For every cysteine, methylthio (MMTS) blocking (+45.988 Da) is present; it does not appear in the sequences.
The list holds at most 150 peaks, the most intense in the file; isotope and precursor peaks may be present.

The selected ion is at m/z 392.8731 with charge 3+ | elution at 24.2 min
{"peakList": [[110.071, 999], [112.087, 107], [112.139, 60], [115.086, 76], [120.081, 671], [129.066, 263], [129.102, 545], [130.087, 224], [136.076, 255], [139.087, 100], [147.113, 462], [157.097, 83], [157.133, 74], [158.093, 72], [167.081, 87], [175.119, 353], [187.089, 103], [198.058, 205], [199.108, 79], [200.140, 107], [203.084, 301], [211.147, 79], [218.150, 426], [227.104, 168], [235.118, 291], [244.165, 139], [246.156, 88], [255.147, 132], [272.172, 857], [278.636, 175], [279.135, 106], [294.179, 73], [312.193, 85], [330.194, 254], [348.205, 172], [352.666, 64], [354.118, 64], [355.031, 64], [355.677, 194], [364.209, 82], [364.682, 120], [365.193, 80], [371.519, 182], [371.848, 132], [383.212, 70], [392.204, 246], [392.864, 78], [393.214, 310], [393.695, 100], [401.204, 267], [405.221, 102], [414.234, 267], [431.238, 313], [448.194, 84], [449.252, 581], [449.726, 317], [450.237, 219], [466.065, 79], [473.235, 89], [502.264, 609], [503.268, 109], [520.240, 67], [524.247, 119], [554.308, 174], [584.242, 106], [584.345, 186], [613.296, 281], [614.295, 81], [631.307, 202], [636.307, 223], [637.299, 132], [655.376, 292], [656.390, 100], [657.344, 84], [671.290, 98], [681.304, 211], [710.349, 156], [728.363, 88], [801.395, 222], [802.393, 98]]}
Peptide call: HPLTPETEPR (high, 99%)
Molecular formula: C51H81N15O17
Precursor mass error: +3.4 ppm
Intensity explained: 39%
Cleavages seen: 7 of 9
Species: Rattus norvegicus
Peaks accounted for: 175.119 (y1); 272.172 (y2); 502.264 (y4); 631.307 (y5); 728.363 (y6); 364.682 (y6++); 235.118 (b2); 348.205 (b3); 449.252 (b4); 158.093 (y1-NH3); 255.147 (y2-NH3); 383.212 (y3-H2O); 613.296 (y5-H2O); 710.349 (y6-H2O); 355.677 (y6-H2O++); 330.194 (b3-H2O); 431.238 (b4-H2O); 657.344 (b6-H2O); 294.179 (internal PLT-H2O); 312.193 (internal PLT); 110.071 (H immonium); 112.087 (R-NH3 immonium); 503.268 (y4 isotope); 614.295 (y5-H2O isotope)

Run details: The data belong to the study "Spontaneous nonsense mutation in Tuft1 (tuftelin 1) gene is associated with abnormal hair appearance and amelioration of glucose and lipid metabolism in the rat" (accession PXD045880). The sample under study is from Rattus norvegicus. Recorded for this sample: strain: BXH6 recombinant inbred; material: liver; genotype: Tuft1 nonsense mutant. The digest was prepared with trypsin. Fragment spectra were generated by HCD and measured on Orbitrap Exploris 480.